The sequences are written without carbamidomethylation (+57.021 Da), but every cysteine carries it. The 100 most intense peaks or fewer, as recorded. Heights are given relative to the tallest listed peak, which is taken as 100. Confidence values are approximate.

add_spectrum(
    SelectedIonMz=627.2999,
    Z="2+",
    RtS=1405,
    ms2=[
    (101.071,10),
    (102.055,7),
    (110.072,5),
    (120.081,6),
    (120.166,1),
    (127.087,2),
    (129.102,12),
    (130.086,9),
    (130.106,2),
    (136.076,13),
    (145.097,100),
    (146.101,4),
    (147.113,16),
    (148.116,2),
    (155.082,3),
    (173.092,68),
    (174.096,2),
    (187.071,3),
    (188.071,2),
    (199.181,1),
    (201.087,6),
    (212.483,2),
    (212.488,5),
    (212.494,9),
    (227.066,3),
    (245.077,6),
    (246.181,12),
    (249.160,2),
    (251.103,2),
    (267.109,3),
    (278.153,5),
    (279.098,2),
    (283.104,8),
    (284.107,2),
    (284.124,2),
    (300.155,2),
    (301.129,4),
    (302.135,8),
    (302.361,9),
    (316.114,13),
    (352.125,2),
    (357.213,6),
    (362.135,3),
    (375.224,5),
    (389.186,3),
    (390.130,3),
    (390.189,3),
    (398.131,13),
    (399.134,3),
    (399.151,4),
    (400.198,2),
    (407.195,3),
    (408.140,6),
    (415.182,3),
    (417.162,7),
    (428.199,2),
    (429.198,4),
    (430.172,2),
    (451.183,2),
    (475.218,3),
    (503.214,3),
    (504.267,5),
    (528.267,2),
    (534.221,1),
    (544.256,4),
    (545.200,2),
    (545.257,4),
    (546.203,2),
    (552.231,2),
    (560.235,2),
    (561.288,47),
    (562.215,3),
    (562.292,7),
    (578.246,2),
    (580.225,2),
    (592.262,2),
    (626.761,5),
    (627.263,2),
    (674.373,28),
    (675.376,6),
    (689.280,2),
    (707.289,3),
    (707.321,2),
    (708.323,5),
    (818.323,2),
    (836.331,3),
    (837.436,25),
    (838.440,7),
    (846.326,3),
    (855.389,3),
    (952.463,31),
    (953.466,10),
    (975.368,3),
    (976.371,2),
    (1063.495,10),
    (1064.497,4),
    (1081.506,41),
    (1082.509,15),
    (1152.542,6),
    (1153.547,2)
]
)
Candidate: TAEDYLGEEVK (99%)
PTMs: none
Mass error: +2.3 ppm
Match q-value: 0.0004
Protein match: Chaperone protein DnaK (dnaK, O32482)
Residues: 126-136
Taxon: Legionella pneumophila
Peak assignments: Imm-E = 102.055, y1-H2O = 129.102, y1-NH3 = 130.086, y1-H2O iso1 = 130.106, Imm-Y = 136.076, a2 = 145.097, a2 iso1 = 146.101, y1 = 147.113, y1 iso1 = 148.116, b2-H2O = 155.082, b2 = 173.092, b2 iso1 = 174.096, int GE = 187.071, int AE = 201.087, int ED-H2O = 227.066, int ED = 245.077, y2 = 246.181, int DY-CO = 251.103, int DY = 279.098, b3-H2O = 284.124, int LGE = 300.155, b3 = 302.135, int AED = 316.114, y3-H2O = 357.213, y3 = 375.224, int EDY-H2O = 390.130, b4-H2O = 399.151, int EDY = 408.140, int GEEV = 415.182, b4 = 417.162, int LGEE = 429.198, y4 = 504.267, a5 = 552.231, y5 = 561.288, b5-H2O = 562.215, y5 iso1 = 562.292, b5 = 580.225, y6 = 674.373, y6 iso1 = 675.376, y7 = 837.436, y7 iso1 = 838.440, y8 = 952.463, y8 iso1 = 953.466, y9-H2O = 1063.495, y9-H2O iso1 = 1064.497, y9 = 1081.506, y9 iso1 = 1082.509, y10 = 1152.542, y10 iso1 = 1153.547

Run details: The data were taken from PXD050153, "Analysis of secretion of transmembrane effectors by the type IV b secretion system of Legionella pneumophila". Organism: Legionella pneumophila. Protein cleavage by trypsin. Mass spectrometer: Q Exactive. Fragmentation method: HCD.